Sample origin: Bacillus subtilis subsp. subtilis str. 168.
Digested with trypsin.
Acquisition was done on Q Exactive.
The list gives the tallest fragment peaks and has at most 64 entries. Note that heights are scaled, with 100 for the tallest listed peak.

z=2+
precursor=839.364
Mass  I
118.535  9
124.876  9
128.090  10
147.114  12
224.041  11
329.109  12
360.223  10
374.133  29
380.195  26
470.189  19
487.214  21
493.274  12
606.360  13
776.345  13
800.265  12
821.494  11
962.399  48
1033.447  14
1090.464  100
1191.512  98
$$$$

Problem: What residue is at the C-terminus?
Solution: The residue is lysine (K).

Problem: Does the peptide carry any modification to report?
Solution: No, nothing to report.

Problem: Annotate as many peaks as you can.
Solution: y1 147.114; y3 360.223; y7 776.345; y9 962.399; y10 1033.447; y11 1090.464; y12 1191.512; b4 374.133; b5 487.214; b5-NH3 470.189

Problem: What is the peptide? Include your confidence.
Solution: SGDNLTGAGEGDDENVK (very strong)

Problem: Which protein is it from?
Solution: General stress protein 16U (yceD, P80875), residues 77 to 93.

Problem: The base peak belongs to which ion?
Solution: That peak, m/z 1090.464, is y11: the last 11 residues (GAGEGDDENVK), charge 1+.